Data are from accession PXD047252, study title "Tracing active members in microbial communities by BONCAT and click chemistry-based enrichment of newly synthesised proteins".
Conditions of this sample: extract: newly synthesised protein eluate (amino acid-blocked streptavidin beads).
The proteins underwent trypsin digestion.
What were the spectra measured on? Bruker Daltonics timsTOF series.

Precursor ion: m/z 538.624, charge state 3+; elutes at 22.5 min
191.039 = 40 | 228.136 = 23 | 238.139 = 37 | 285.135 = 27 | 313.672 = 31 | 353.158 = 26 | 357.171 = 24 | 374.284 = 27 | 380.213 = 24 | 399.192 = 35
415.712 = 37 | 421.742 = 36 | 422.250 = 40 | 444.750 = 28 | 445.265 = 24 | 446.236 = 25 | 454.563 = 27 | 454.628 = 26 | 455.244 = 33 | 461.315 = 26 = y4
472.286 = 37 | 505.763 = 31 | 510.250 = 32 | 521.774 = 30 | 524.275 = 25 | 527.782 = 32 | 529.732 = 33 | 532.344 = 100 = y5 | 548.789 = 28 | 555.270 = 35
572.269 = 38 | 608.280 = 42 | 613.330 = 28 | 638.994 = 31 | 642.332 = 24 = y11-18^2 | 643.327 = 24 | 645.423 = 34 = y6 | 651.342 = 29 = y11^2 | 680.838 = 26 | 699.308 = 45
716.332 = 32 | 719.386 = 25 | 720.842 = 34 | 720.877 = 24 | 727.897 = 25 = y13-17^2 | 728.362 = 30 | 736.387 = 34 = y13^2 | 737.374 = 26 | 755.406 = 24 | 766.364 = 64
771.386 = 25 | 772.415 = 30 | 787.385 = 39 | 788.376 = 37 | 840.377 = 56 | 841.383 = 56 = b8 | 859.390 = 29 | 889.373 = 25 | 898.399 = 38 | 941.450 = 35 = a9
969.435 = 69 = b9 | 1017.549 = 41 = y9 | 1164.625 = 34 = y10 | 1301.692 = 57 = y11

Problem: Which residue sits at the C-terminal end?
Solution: That is lysine (K).

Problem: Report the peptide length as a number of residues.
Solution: The peptide has 15 residues.

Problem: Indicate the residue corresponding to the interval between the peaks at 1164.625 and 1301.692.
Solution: That is a gap of 137.067, so it matches histidine (H) (residue mass 137.059).

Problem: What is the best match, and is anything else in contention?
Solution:
* AAAVHFEDQLASVKK (very strong, 99%)